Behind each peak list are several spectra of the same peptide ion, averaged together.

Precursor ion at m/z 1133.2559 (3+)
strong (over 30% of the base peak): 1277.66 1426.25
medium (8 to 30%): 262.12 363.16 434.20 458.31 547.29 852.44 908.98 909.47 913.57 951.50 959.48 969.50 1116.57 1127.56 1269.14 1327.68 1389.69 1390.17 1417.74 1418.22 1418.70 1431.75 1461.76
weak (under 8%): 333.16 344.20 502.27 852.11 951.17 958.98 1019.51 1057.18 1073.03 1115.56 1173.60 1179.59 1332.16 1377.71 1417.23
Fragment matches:
  458.31 y4
  913.57 y8
  908.98 y16^2
  1073.03 y19^2 +NVD
  1179.59 y21^2 +VN
  1277.66 y23^2 +PV
  1377.71 y25^2 +TV
  1426.25 y26^2 +P
  1461.76 y27^2 +A
  547.29 b5
  1269.14 y23-NH3^2
  1417.23 y26-H2O^2
  1417.74 y26-NH3^2
  344.20 b3-H2O
  1127.56 precursor-NH3^3
  262.12 int(FN)
  333.16 int(FNA)
  363.16 int(TFN)
  434.20 int(TFNA)
  1418.22 y26-NH3^2 isotope
  1418.70 y26-NH3^2 2nd isotope
Peptide matches:
* ITFNAPTVPVVNNVDVKC[+57.0215]ETNGDAIRDALVR 0.90
PTMs: carbamidomethylation on C18 | Molecular formula: C146H241N43O48S | Monoisotopic mass: 3396.7460 Da | From protein: Malonyl CoA-acyl carrier protein transacylase (fabD, P0AAI9) | Protein positions: 219-249 | Stretches of unproven order: I1-N4, T7-V8, P9-V10, V11-N12, N13-D15, V16-D23, A24-D27, A28-R31

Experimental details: organism=Escherichia coli. Fragmentation = HCD.